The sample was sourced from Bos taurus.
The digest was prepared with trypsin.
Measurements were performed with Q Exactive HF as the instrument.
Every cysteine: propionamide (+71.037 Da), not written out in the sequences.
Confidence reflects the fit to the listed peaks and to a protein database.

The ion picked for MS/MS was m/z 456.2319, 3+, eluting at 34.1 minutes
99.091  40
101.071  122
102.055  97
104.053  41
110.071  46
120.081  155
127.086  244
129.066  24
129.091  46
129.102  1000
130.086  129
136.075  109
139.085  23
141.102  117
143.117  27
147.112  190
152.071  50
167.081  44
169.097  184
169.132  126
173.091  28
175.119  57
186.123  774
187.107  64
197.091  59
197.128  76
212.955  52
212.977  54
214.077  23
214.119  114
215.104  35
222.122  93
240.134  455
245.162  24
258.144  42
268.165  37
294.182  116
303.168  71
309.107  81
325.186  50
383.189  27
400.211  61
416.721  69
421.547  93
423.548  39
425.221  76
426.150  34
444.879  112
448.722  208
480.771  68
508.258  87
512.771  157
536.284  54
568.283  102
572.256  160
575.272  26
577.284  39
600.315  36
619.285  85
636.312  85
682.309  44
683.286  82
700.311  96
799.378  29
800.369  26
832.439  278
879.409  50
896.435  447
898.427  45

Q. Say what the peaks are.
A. 129.102 [y1-H2O], 186.123 [a2], 896.435 [y7], 832.439 [y7-CH4SO], 448.722 [y7++], 147.112 [y1], 572.256 [y4], 512.771 [y8++], 120.081 [imm F], 130.086 [y1-NH3], 101.071 [imm Q], 294.182 [y2], 214.119 [b2], 568.283 [y9-H2O++], 102.055 [imm E], 700.311 [y5], 508.258 [y4-CH4SO], 636.312 [y5-CH4SO], 683.286 [y5-NH3], 425.221 [y3], 416.721 [y7-CH4SO++], 480.771 [y8-CH4SO++], 197.091 [b2-NH3], 325.186 [b6-H2O++], 879.409 [y7-NH3], 104.053 [imm M], 577.284 [y9++], 426.150 [internal M[Oxidation]MF], 799.378 [y6]

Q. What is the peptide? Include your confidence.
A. NVEKPVQM[Oxidation]MFK
P(correct): 0.95
Not ruled out: none found

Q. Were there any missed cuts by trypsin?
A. It has none.

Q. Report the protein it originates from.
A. Serpin B6 (SERPINB6, O02739), residues 193 to 203 (shared; other genes: 2).